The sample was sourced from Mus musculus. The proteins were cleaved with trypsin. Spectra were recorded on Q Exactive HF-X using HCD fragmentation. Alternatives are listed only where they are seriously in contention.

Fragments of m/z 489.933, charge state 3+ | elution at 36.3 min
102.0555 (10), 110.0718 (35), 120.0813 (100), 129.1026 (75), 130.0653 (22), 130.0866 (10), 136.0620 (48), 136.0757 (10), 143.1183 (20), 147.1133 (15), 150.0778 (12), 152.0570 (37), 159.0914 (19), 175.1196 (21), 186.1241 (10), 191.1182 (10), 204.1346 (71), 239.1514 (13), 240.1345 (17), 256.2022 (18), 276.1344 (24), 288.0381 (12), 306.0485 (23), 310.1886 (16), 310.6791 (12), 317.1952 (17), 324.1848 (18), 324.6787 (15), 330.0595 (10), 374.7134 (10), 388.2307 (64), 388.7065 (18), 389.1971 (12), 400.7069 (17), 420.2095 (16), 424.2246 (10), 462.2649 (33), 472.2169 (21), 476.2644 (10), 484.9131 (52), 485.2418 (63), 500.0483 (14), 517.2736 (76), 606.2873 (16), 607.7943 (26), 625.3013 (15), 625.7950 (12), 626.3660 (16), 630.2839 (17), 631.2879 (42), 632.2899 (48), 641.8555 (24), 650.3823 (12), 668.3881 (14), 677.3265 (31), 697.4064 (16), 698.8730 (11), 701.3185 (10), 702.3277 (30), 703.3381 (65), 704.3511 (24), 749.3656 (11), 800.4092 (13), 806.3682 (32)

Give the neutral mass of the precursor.
1466.777 Da, which is the difference m/z − 1.00728 multiplied by 3.

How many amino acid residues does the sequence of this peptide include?
Residues: 13.

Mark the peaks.
imm(E) at 102.0555; imm(W) at 159.0914; y1 at 175.1196; y3 at 317.1952; b7-NH3(2+) at 374.7134; y4 at 388.2307; y7(2+) at 400.7069; b8(2+) at 476.2644; y5 at 517.2736; y11(2+) at 641.8555; b6-H2O at 650.3823; b6 at 668.3881; y12(2+) at 698.8730; y7 at 800.4092

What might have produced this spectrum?
ANKRPTPWEAAAR (very strong, 99%)

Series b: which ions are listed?
b6 and b8.

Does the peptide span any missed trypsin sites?
Cleavage did not occur after K3; the total is 1.

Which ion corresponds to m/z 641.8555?
The ion y11(2+) accounts for m/z 641.8555: the last 11 residues (KRPTPWEAAAR), charge 2+.

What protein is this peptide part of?
Synaptopodin-2 (Synpo2, E9Q1U2), residues 1119 to 1131.